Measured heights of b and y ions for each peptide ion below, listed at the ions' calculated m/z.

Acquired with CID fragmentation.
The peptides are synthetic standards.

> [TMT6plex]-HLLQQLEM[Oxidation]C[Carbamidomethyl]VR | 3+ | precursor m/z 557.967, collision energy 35
- 175.119 | 6 (y1)
- 240.660 | 2 (b2^2)
- 274.187 | 3 (y2)
- 297.202 | 5 (b3^2)
- 355.652 | 3 (y5^2)
- 361.232 | 53 (b4^2)
- 367.229 | 10 (b1)
- 412.194 | 17 (y6^2)
- 425.261 | 100 (b5^2)
- 434.218 | 14 (y3)
- 476.223 | 8 (y7^2)
- 480.313 | 25 (b2)
- 481.803 | 49 (b6^2)
- 540.252 | 23 (y8^2)
- 546.324 | 40 (b7^2)
- 581.253 | 30 (y4)
- 593.397 | 65 (b3)
- 596.794 | 2 (y9^2)
- 619.842 | 14 (b8^2)
- 653.336 | 2 (y10^2)
- 699.857 | 8 (b9^2)
- 710.296 | 79 (y5)
- 721.456 | 28 (b4)
- 749.391 | 16 (b10^2)
- 823.380 | 38 (y6)
- 849.514 | 9 (b5)
- 951.439 | 20 (y7)
- 962.598 | 3 (b6)
- 1079.497 | 3 (y8)

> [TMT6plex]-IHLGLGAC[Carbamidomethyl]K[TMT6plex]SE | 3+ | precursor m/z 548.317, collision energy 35
- 235.092 | 5 (y2)
- 240.660 | 2 (b2^2)
- 296.679 | 1 (y3^2)
- 297.202 | 8 (b3^2)
- 325.713 | 51 (b4^2)
- 343.254 | 8 (b1)
- 376.694 | 10 (y4^2)
- 382.255 | 22 (b5^2)
- 410.766 | 100 (b6^2)
- 412.213 | 7 (y5^2)
- 446.284 | 43 (b7^2)
- 480.313 | 51 (b2)
- 497.265 | 12 (y7^2)
- 525.776 | 20 (y8^2)
- 526.300 | 68 (b8^2)
- 582.318 | 30 (y9^2)
- 592.350 | 37 (y3)
- 593.397 | 20 (b3)
- 650.419 | 26 (b4)
- 704.929 | 9 (b9^2)
- 748.445 | 2 (b10^2)
- 752.381 | 47 (y4)
- 763.503 | 15 (b5)
- 820.524 | 7 (b6)
- 823.418 | 14 (y5)
- 880.440 | 34 (y6)
- 891.561 | 9 (b7)
- 993.524 | 3 (y7)
- 1050.545 | 2 (y8)
- 1051.592 | 1 (b8)

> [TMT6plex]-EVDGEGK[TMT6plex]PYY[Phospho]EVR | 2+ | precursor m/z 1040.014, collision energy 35
- 359.213 | 9 (b1)
- 458.281 | 6 (b2)
- 573.308 | 100 (b3)
- 630.330 | 4 (b4)
- 646.260 | 2 (y4)
- 660.831 | 1 (y8^2)
- 753.863 | 20 (y10^2)
- 759.372 | 24 (b5)
- 809.323 | 1 (y5)
- 811.377 | 6 (y11^2)
- 816.394 | 4 (b6)
- 860.911 | 7 (y12^2)
- 903.424 | 3 (b11^2)
- 906.376 | 29 (y6)
- 952.958 | 12 (b12^2)
- 1173.652 | 26 (b7)
- 1263.634 | 3 (y7)
- 1320.655 | 27 (y8)
- 1433.768 | 3 (b9)
- 1506.719 | 75 (y10)
- 1621.746 | 3 (y11)
- 1720.814 | 2 (y12)
- 1805.840 | 5 (b11)
- 1904.908 | 3 (b12)

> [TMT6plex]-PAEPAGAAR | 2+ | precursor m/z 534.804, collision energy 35
- 175.119 | 41 (y1)
- 187.611 | 3 (y4^2)
- 223.130 | 3 (y5^2)
- 246.156 | 7 (y2)
- 271.656 | 71 (y6^2)
- 317.193 | 8 (y3)
- 327.223 | 12 (b1)
- 336.177 | 7 (y7^2)
- 371.696 | 10 (y8^2)
- 374.215 | 7 (y4)
- 398.260 | 30 (b2)
- 445.252 | 13 (y5)
- 527.303 | 100 (b3)
- 542.305 | 95 (y6)
- 624.355 | 17 (b4)
- 671.347 | 24 (y7)
- 695.393 | 18 (b5)
- 742.384 | 17 (y8)
- 752.414 | 26 (b6)
- 823.451 | 39 (b7)
- 894.488 | 47 (b8)

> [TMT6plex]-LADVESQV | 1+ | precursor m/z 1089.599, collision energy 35
- 343.254 | 8 (b1)
- 414.291 | 12 (b2)
- 529.318 | 100 (b3)
- 628.387 | 41 (b4)
- 757.429 | 98 (b5)
- 844.461 | 44 (b6)
- 972.520 | 83 (b7)

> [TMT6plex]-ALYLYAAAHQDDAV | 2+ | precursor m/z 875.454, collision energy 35
- 301.207 | 4 (b1)
- 414.291 | 6 (b2)
- 530.738 | 4 (y10^2)
- 547.236 | 4 (y5)
- 577.355 | 9 (b3)
- 587.280 | 2 (y11^2)
- 602.340 | 10 (b9^2)
- 666.369 | 30 (b10^2)
- 684.295 | 14 (y6)
- 690.439 | 15 (b4)
- 723.883 | 21 (b11^2)
- 725.354 | 2 (y13^2)
- 755.332 | 7 (y7)
- 781.396 | 100 (b12^2)
- 816.915 | 88 (b13^2)
- 826.369 | 12 (y8)
- 853.502 | 22 (b5)
- 897.406 | 4 (y9)
- 924.539 | 19 (b6)
- 995.576 | 26 (b7)
- 1060.469 | 4 (y10)
- 1066.613 | 41 (b8)
- 1173.553 | 2 (y11)
- 1203.672 | 9 (b9)
- 1336.617 | 2 (y12)
- 1449.701 | 1 (y13)

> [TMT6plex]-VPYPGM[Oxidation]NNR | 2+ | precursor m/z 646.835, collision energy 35
- 329.239 | 65 (b1)
- 352.661 | 1 (y6^2)
- 426.291 | 1 (b2)
- 482.719 | 2 (y8^2)
- 589.355 | 14 (b3)
- 607.262 | 1 (y5)
- 704.314 | 7 (y6)
- 867.378 | 2 (y7)
- 890.464 | 2 (b6)
- 964.431 | 100 (y8)
- 1118.550 | 2 (b8)

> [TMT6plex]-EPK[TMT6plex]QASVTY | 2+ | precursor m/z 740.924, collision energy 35
- 283.129 | 3 (y2)
- 359.213 | 36 (b1)
- 456.266 | 2 (b2)
- 471.295 | 23 (b4^2)
- 506.813 | 33 (b5^2)
- 540.266 | 2 (y5)
- 550.329 | 94 (b6^2)
- 561.821 | 16 (y8^2)
- 599.863 | 100 (b7^2)
- 650.387 | 89 (b8^2)
- 668.325 | 1 (y6)
- 813.523 | 5 (b3)
- 941.582 | 8 (b4)
- 1012.619 | 4 (b5)
- 1025.583 | 2 (y7)
- 1099.651 | 3 (b6)
- 1122.636 | 48 (y8)
- 1198.720 | 3 (b7)

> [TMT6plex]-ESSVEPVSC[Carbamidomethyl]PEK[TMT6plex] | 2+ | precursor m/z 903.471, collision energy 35
- 359.213 | 8 (b1)
- 376.276 | 16 (y1)
- 446.245 | 6 (b2)
- 505.318 | 5 (y2)
- 533.277 | 17 (b3)
- 602.371 | 36 (y3)
- 632.345 | 20 (b4)
- 761.388 | 83 (b5)
- 762.402 | 26 (y4)
- 849.434 | 36 (y5)
- 858.441 | 7 (b6)
- 948.502 | 4 (y6)
- 957.509 | 16 (b7)
- 1044.541 | 11 (b8)
- 1045.555 | 100 (y7)
- 1174.598 | 22 (y8)
- 1204.572 | 13 (b9)
- 1273.666 | 8 (y9)
- 1360.698 | 6 (y10)
- 1430.667 | 13 (b11)
- 1447.730 | 14 (y11)

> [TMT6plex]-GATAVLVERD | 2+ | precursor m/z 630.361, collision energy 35
- 287.192 | 6 (b1)
- 290.146 | 17 (y2)
- 358.229 | 7 (b2)
- 419.188 | 3 (y3)
- 459.276 | 10 (b3)
- 487.269 | 2 (y9^2)
- 518.257 | 5 (y4)
- 530.314 | 55 (b4)
- 563.843 | 100 (b9^2)
- 730.409 | 7 (y6)
- 742.466 | 57 (b6)
- 801.446 | 8 (y7)
- 841.534 | 32 (b7)
- 902.494 | 13 (y8)
- 970.577 | 27 (b8)
- 973.531 | 6 (y9)

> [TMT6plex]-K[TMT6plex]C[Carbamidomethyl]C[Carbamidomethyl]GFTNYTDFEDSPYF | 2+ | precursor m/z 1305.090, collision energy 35
- 426.202 | 2 (y3)
- 513.234 | 1 (y4)
- 587.428 | 4 (b1)
- 745.370 | 5 (b8^2)
- 795.894 | 6 (b9^2)
- 853.408 | 50 (b10^2)
- 904.372 | 1 (y7)
- 926.942 | 10 (b11^2)
- 964.511 | 1 (b4)
- 991.463 | 17 (b12^2)
- 1048.977 | 100 (b13^2)
- 1092.493 | 32 (b14^2)
- 1111.579 | 4 (b5)
- 1141.019 | 27 (b15^2)
- 1212.627 | 4 (b6)
- 1222.551 | 20 (b16^2)
- 1326.670 | 5 (b7)
- 1489.733 | 5 (b8)
- 1590.781 | 3 (b9)
- 1705.808 | 9 (b10)
- 1852.876 | 1 (b11)
- 1981.919 | 1 (b12)

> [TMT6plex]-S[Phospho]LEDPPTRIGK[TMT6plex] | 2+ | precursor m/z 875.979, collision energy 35
- 376.276 | 2 (y1)
- 499.321 | 11 (y7^2)
- 546.381 | 1 (y3)
- 639.295 | 2 (b3)
- 677.898 | 2 (y10^2)
- 688.345 | 2 (b10^2)
- 754.322 | 47 (b4)
- 803.530 | 1 (y5)
- 997.636 | 100 (y7)
- 1112.662 | 2 (y8)

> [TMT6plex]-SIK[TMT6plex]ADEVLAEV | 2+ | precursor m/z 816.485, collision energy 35
- 487.308 | 36 (b5^2)
- 551.829 | 23 (b6^2)
- 601.363 | 29 (b7^2)
- 601.845 | 12 (y9^2)
- 658.387 | 64 (y10^2)
- 659.361 | 2 (y6)
- 693.424 | 71 (b9^2)
- 757.945 | 100 (b10^2)
- 787.544 | 2 (b3)
- 973.608 | 5 (b5)
- 1102.651 | 2 (b6)
- 1201.719 | 4 (b7)
- 1202.683 | 2 (y9)
- 1314.803 | 2 (b8)
- 1315.767 | 1 (y10)
- 1385.840 | 1 (b9)

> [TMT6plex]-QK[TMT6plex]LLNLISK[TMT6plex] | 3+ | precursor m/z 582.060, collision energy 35
- 358.229 | 26 (b1)
- 376.276 | 15 (y1)
- 414.789 | 45 (b3^2)
- 463.308 | 70 (y2)
- 471.331 | 42 (b4^2)
- 515.347 | 2 (y7^2)
- 528.352 | 100 (b5^2)
- 584.895 | 25 (b6^2)
- 641.437 | 49 (b7^2)
- 684.953 | 13 (b8^2)
- 689.476 | 20 (y4)
- 693.976 | 23 (y8^2)
- 715.487 | 2 (b2)
- 803.519 | 31 (y5)
- 828.571 | 2 (b3)
- 916.603 | 8 (y6)
- 941.655 | 3 (b4)
- 1029.687 | 3 (y7)
- 1055.698 | 2 (b5)
- 1168.782 | 2 (b6)
- 1281.866 | 2 (b7)